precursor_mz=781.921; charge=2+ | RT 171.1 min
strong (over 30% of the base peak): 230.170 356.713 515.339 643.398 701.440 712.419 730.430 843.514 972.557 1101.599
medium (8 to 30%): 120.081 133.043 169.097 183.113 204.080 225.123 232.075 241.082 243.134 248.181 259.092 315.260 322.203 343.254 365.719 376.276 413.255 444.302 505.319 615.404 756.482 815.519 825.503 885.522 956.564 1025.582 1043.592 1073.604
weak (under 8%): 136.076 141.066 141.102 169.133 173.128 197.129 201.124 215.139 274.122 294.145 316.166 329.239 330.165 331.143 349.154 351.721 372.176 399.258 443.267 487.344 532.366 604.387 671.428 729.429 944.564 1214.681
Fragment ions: imm(C(cam)) = 133.043 | internal-SI-28 = 173.128 | internal-SI-18 = 183.113 | internal-SI = 201.124 | internal-C[Carbamidomethyl]A-28 = 204.080 | internal-IE-28 = 215.139 | internal-IE-18 = 225.123 | whole tag = 230.170 | internal-C[Carbamidomethyl]A = 232.075 | internal-EE-18 = 241.082 | internal-IE = 243.134 | internal-EE = 259.092 | internal-LC[Carbamidomethyl] = 274.122 | a1 = 315.260 | internal-SIE = 330.165 | y3-18 = 331.143 | b1 = 343.254 | y3 = 349.154 | internal-IEE = 372.176 | b2 = 444.302 | a3 = 487.344 | b3 = 515.339 | a4 = 615.404 | b4 = 643.398 | b5-18 = 712.419 | b5 = 730.430 | a6 = 815.519 | b6-18 = 825.503 | b6 = 843.514 | a7 = 944.564 | b7 = 972.557 | a8 = 1073.604 | b8 = 1101.599 | b9 = 1214.681
Hits:
* [TMT6plex]-ITAQSIEELC[Carbamidomethyl]AV (near certain)
Modifications: a TMT 6/10/11-plex tag on the N-terminus and carbamidomethylation on C10; Calculated mass: 1561.8224 Da; Share of listed intensity explained: 69%; Bonds covered: 9 of 11; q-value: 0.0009; Species: Homo sapiens; Residues whose order the peaks leave open: C10-V12

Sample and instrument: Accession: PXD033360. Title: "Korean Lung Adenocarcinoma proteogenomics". Source organism: Homo sapiens. Digestion of the proteins employed trypsin. Instrument = Q Exactive; fragmentation = HCD.